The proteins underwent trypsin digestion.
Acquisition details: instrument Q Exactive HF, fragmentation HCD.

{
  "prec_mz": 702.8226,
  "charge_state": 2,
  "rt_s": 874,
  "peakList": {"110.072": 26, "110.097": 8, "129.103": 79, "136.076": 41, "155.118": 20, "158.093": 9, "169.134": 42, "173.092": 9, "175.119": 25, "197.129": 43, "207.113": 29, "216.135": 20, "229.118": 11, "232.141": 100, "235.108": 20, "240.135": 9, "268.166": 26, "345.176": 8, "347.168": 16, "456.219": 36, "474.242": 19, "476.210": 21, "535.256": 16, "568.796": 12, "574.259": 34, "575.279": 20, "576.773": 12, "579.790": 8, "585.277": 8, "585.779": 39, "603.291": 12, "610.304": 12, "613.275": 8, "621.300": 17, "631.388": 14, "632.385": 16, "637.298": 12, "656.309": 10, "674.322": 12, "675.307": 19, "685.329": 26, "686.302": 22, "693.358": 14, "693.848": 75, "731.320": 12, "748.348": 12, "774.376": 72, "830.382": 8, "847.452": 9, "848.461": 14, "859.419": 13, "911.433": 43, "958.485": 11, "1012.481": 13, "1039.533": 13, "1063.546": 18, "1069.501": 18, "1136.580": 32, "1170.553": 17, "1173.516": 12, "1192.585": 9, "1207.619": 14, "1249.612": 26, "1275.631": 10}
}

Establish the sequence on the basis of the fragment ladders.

Precursor at m/z 702.8226 and 2+, hence neutral mass 1403.631 Da.

y ladder, read from the C-terminal end, beginning with water plus a proton (19.018):
y1 175.119: +156.101 = R
y2 232.141: +57.022 = G
y3 347.168: +115.027 = D
y4 476.210: +129.042 = E
y5 575.279: +99.069 = V
y7 774.376: +199.097 = a gap that fits A + Q (order open)
y8 911.433: +137.057 = H
y9 1012.481: +101.048 = T
y10 1069.501: +57.020 = G
y11 1170.553: +101.052 = T
Delta mass, final y ion to intact peptide (MH+): 234.08 = a gap that fits A + Y, or F + S, or M(+15.99) + S (order open)

The b series goes from the N-terminus, and its starting value is a proton (1.007):
b2 235.108: +234.101 = a gap that fits A + Y, or F + S, or H + P (order open)
b? 830.382: +595.274 = residues left unassigned
b? 1173.516: +343.134 = residues left unassigned
From the last b ion to the whole peptide (MH+, less water): 213.11 = a gap that fits G + R, or N + V (order open)

Combined: [234.101]TGTH[199.097]VEDGR. These steps give only the mass of each gap.

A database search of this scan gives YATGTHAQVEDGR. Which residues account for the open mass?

YA accounts for the 234.101 gap (calc. 234.100).
AQ accounts for the 199.097 gap (calc. 199.096).
Calculated mass 1403.643 Da; observed 1403.631 Da.

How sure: high, 90%
Marked peaks: y2+ (232.14); y7+ (774.38); y8+ (911.43); imm Y (136.08); y11++ (585.78); y8++ (456.22); a2+ (207.11); y6-H2O+ (685.33); imm H (110.07); y1+ (175.12); y4+ (476.21); b2+ (235.11); y5+ (575.28); y10+ (1069.50); y11+ (1170.55); y12++ (621.30); y3+ (347.17); y10++ (535.26); y9+ (1012.48); y11-H2O++ (576.77); b11+ (1173.52); int VE (229.12); int AT (173.09); y1-NH3+ (158.09); b8+ (830.38); b6-H2O+ (613.28)